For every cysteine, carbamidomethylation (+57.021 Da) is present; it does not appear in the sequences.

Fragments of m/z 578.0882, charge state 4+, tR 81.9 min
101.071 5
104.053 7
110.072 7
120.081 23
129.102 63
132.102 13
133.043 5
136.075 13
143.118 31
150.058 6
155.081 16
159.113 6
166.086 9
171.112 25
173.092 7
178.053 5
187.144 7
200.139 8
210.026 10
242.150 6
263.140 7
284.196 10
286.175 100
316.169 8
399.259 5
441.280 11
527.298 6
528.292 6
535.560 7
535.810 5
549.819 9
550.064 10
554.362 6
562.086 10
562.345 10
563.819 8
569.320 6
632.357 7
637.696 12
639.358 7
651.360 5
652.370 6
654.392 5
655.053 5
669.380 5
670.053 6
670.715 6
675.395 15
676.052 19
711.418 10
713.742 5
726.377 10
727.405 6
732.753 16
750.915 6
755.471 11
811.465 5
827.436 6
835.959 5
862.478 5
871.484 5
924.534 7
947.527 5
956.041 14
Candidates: {"LGLANKNVKDAM[+15.9949]AKIQAKIPGL": "90%"}
Modifications: oxidation on M12
Monoisotopic mass: 2308.3301 Da
Precursor error: -2.8 ppm
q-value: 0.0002
Source protein: Reticulon-4 (RTN4, Q9NQC3)
Location: 1166-1187
Organism: Homo sapiens
Residues whose order the peaks leave open: N5-N7, V8-D10, A11-K18, P20-G21
Peak identities:
101.071 5 imm Q
104.053 7 imm M
110.072 7 n/a
120.081 23 n/a
129.102 63 n/a
132.102 13 y1
133.043 5 n/a
136.075 13 n/a
143.118 31 a2
150.058 6 n/a
155.081 16 internal PG
159.113 6 n/a
166.086 9 n/a
171.112 25 b2
173.092 7 n/a
178.053 5 n/a
187.144 7 n/a
200.139 8 internal AK
210.026 10 n/a
242.150 6 internal IQ
263.140 7 n/a
284.196 10 b3
286.175 100 y3
316.169 8 n/a
399.259 5 y4
441.280 11 internal AKIQ
527.298 6 b10^2
528.292 6 n/a
535.560 7 y20^4
535.810 5 y20^4 isotope
549.819 9 y21^4
550.064 10 n/a
554.362 6 n/a
562.086 10 precursor-CH4SO^4
562.345 10 n/a
563.819 8 n/a
569.320 6 n/a
632.357 7 n/a
637.696 12 b18^3
639.358 7 n/a
651.360 5 n/a
652.370 6 y18^3
654.392 5 n/a
655.053 5 n/a
669.380 5 n/a
670.053 6 n/a
670.715 6 n/a
675.395 15 b19^3
676.052 19 y19^3
711.418 10 b7
713.742 5 y20^3
726.377 10 n/a
727.405 6 n/a
732.753 16 y21^3
750.915 6 n/a
755.471 11 n/a
811.465 5 n/a
827.436 6 n/a
835.959 5 n/a
862.478 5 n/a
871.484 5 n/a
924.534 7 n/a
947.527 5 b18-NH3^2
956.041 14 b18^2

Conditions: Sampled organism(s): Homo sapiens. Experimental condition: material: prefrontal cortex, sarkosyl-insoluble filament extract; clinical group: FTLD-TDP type C; extract: sarkosyl-insoluble, chymotrypsin digest; fraction: 4. The protease here was chymotrypsin. The measurements used Q Exactive Plus as the mass spectrometer and HCD for fragmentation.